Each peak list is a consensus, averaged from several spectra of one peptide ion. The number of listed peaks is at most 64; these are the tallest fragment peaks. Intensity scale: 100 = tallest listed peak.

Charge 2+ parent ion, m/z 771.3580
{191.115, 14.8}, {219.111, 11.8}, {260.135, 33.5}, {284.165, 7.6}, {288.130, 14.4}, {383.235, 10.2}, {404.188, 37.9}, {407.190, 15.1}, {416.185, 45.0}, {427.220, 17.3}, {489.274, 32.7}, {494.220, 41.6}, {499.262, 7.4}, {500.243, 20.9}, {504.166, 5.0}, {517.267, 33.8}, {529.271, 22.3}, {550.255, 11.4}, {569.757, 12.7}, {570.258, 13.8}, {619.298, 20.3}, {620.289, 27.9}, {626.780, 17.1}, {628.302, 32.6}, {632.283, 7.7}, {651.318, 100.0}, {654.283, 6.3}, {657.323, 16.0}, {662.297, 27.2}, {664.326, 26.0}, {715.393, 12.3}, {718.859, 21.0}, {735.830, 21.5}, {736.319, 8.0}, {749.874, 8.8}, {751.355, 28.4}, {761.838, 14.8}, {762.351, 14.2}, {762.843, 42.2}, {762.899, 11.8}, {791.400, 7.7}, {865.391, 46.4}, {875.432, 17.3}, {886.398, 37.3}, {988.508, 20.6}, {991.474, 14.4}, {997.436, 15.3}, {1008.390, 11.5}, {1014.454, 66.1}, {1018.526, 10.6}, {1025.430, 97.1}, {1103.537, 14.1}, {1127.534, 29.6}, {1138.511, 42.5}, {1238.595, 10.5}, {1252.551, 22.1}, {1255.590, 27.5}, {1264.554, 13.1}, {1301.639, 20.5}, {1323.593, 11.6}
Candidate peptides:
  AFANIC(cam)NSGISEMK	0.99
PTMs: carbamidomethylation on C6
Theoretical neutral mass: 1540.7014 Da
Share of listed intensity explained: 50%
Peak labels: a2 at 191.115, b2 at 219.111, y2-H2O at 260.135, b4 at 404.188, y3 at 407.190, a5 at 489.274, y4 at 494.220, b5-H2O at 499.262, b5-NH3 at 500.243, b5 at 517.267, y10++ at 569.757, y10++ isotope at 570.258, y11++ at 626.780, y12++ at 662.297, y6 at 664.326, y13++ at 735.830, y13++ isotope at 736.319, y7 at 751.355, parent-H2O++ at 762.351, parent-NH3++ at 762.843, y8 at 865.391, y9-NH3 at 1008.390, y9 at 1025.430, y10 at 1138.511, y11 at 1252.551, b12 at 1264.554, y12 at 1323.593

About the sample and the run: Organism(s): Zea mays. Fragmentation technique: CID.